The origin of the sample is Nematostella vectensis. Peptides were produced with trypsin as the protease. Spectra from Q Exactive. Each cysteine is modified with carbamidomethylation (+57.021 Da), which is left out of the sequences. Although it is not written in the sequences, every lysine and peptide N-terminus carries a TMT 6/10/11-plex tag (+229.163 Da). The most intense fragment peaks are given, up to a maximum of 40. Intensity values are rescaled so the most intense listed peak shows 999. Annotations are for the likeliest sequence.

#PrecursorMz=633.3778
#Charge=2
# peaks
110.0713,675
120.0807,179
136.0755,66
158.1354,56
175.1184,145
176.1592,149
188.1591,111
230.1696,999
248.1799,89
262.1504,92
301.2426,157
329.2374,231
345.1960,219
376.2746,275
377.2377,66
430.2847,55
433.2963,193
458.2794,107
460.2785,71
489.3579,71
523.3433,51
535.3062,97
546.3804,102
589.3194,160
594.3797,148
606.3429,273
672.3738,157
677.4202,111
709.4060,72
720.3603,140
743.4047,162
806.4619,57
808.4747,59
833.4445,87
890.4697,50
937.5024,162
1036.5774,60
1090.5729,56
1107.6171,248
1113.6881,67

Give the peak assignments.
y1 +K 376.2746, y2 +G 433.2963, y3 +I 546.3804, y4 +M 677.4202, y5 +E 806.4619, y6 +M 937.5024, b1 +V 329.2374, b2 +M 460.2785, b3 +E 589.3194, b4 +M 720.3603, b5 +I 833.4445, b6 +G 890.4697, a1 301.2426, whole tag 230.1696

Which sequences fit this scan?
VMEMIGK (fairly confident)

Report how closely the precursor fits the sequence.
The computed m/z is 633.3717; the error is therefore +9.6 ppm.